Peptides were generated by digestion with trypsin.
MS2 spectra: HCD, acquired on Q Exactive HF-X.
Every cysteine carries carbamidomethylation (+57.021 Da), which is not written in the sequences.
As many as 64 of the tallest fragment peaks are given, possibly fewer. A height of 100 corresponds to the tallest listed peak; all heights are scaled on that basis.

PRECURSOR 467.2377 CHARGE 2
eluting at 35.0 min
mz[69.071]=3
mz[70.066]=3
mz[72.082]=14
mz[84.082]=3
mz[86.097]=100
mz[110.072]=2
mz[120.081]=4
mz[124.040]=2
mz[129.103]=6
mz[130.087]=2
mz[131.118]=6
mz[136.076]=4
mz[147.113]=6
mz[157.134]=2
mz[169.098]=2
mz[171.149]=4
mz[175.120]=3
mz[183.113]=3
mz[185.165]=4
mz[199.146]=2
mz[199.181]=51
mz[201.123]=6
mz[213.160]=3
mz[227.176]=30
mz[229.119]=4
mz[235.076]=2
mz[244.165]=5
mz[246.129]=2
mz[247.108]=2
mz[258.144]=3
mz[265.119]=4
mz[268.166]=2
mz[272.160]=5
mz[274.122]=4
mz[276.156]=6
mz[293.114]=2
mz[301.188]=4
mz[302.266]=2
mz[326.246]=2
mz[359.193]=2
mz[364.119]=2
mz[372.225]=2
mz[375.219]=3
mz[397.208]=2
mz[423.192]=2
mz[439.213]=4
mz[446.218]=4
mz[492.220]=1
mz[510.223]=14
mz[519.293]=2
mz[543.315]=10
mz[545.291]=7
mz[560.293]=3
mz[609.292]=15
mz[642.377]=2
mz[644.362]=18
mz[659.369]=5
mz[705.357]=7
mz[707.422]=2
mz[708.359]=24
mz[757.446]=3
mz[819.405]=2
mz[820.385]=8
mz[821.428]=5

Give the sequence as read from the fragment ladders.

The neutral mass calculated from the precursor m/z 467.2377 and charge 2+ is 932.461 Da.

y series, C-terminal end first, starting from the mass of water plus a proton (19.018):
y1 147.113: +128.095 = K
y2 244.165: +97.052 = P
y3 301.188: +57.023 = G
y4 372.225: +71.037 = A
y5 519.293: +147.068 = F
y(n) 705.357: +186.064 = possibly W, or A + D, or E + G (order not shown)
y(n) 820.385: +115.028 = D
Gap between the last y ion and the whole peptide (MH+): 113.08 = L/I

What the steps support is LD<186.064>FAGPK; they leave the rest open. Each L may be isoleucine.

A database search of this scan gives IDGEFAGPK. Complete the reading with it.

- GE: calculated 186.064, observed 186.064
The peptide's calculated mass is 932.460 Da.

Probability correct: 99%
Fragment assignments: 70.07 -> imm. P; 84.08 -> imm. K-NH3; 86.10 -> imm. L/I; 120.08 -> imm. F; 129.10 -> y1-H2O; 130.09 -> y1-NH3; 147.11 -> y1; 201.12 -> a2; 229.12 -> b2; 244.17 -> y2; 258.14 -> a3; 301.19 -> y3; 372.23 -> y4; 519.29 -> y5; 705.36 -> y7; 820.39 -> y8
Apparently also in the isolation window: ILVVSM(+15.99)EK, 2+, precursor 467.77. Ions: 227.18 -> b2; 276.16 -> y2; 326.25 -> b3; 423.19 -> y3; 510.22 -> y4; 609.29 -> y5; 708.36 -> y6